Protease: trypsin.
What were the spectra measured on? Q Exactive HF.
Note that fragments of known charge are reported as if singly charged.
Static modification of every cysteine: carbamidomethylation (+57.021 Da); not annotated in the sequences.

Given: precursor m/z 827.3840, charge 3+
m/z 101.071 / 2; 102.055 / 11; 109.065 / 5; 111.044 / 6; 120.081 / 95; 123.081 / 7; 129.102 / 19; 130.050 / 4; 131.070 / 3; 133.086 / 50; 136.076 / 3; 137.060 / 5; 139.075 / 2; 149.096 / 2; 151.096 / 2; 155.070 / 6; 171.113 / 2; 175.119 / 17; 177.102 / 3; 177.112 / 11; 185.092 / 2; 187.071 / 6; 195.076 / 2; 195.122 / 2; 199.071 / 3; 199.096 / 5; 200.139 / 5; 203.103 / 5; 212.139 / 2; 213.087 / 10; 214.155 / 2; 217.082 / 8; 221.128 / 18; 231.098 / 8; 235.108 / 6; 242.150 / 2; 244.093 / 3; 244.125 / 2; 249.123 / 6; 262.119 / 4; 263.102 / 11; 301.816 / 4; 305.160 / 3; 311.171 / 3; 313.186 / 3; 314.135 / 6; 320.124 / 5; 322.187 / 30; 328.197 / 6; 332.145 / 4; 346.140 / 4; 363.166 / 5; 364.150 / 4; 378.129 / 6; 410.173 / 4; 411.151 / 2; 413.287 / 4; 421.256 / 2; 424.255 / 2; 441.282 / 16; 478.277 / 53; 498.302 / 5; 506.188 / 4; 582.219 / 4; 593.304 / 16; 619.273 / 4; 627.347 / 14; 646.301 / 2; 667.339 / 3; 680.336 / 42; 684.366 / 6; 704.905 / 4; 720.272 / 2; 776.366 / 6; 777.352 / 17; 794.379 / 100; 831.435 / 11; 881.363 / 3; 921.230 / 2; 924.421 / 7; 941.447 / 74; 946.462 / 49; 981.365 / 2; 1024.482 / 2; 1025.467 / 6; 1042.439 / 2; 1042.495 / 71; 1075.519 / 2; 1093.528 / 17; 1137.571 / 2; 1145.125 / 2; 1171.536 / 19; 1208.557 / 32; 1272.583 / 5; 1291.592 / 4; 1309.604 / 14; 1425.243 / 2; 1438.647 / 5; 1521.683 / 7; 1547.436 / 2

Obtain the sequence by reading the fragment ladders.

The precursor at m/z 827.3840 with charge 3+ has a neutral mass of 2479.130 Da.

The y ladder begins at 19.018 (water plus a proton) and is read from the C-terminus:
y1 175.119: +156.101 = R
y2 322.187: +147.068 = F
y3 421.256: +99.069 = V
y4 478.277: +57.021 = G
y5 593.304: +115.027 = D
y6 680.336: +87.032 = S
y7 794.379: +114.043 = N
y8 941.447: +147.068 = F
y9 1042.495: +101.048 = T
y10 1171.536: +129.041 = E
y11 1272.583: +101.047 = T
Difference between MH+ and the last y ion: 1207.55 = an unresolved gap

The b ions, taken from the N-terminus, build up from a proton (1.007):
b2 200.139: +199.132 = a gap that may be A + K (this step gives no order)
b3 328.197: +128.058 = Q
b4 441.282: +113.085 = L/I
b5 498.302: +57.020 = G
b6 627.347: +129.045 = E
b7 684.366: +57.019 = G
b8 831.435: +147.069 = F
b9 946.462: +115.027 = D
b10 1093.528: +147.066 = F
b11 1208.557: +115.029 = D
b12 1309.604: +101.047 = T
b13 1438.647: +129.043 = E

Putting the steps together: {199.132}QLGEGFDFDTETFNSDGVFR. This is not a full sequence. L = Leu or Ile.

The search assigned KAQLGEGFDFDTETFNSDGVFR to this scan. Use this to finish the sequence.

199.132 Da is KA, whose residues add up to 199.132.
Calculated mass 2479.129 Da; observed 2479.130 Da.

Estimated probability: 99%
Peak labels:
| m/z | ion |
|---|---|
| 101.07 | immonium Q |
| 102.06 | immonium E |
| 120.08 | immonium F |
| 171.11 | int(LG) |
| 175.12 | y1 |
| 187.07 | int(GE) |
| 199.07 | int(DT-H2O) |
| 200.14 | b2 |
| 203.10 | int(TE-CO) |
| 212.14 | b4-H2O(2+) |
| 213.09 | int(TE-H2O) |
| 214.16 | int(QL-CO) |
| 217.08 | int(DT) |
| 221.13 | int(TF-CO) |
| 231.10 | int(TE) |
| 235.11 | int(FD-CO) |
| 242.15 | int(QL) |
| 244.09 | int(GEG) |
| 249.12 | int(TF) |
| 262.12 | int(FN) |
| 263.10 | int(FD) |
| 305.16 | y2-NH3 |
| 311.17 | b3-NH3 |
| 313.19 | int(AQL) |
| 314.14 | int(TET-H2O) |
| 320.12 | int(GFD) |
| 322.19 | y2 |
| 328.20 | b3 |
| 332.15 | int(TET) |
| 346.14 | int(FDT-H2O) |
| 363.17 | int(TFN) |
| 364.15 | int(FDT) |
| 378.13 | int(DFD) |
| 410.17 | int(FDF) |
| 413.29 | a4 |
| 421.26 | y3 |
| 424.26 | b4-NH3 |
| 441.28 | b4 |
| 478.28 | y4 |
| 498.30 | b5 |
| 593.30 | y5 |
| 627.35 | b6 |
| 646.30 | b12-H2O(2+) |
| 667.34 | b7-NH3 |
| 680.34 | y6 |
| 684.37 | b7 |
| 776.37 | y7-H2O |
| 777.35 | y7-NH3 |
| 794.38 | y7 |
| 831.44 | b8 |
| 924.42 | y8-NH3 |
| 941.45 | y8 |
| 946.46 | b9 |
| 1024.48 | y9-H2O |
| 1025.47 | y9-NH3 |
| 1042.50 | y9 |
| 1075.52 | b10-H2O |
| 1093.53 | b10 |
| 1171.54 | y10 |
| 1208.56 | b11 |
| 1272.58 | y11 |
| 1291.59 | b12-H2O |
| 1309.60 | b12 |
| 1438.65 | b13 |
| 1521.68 | b14-H2O |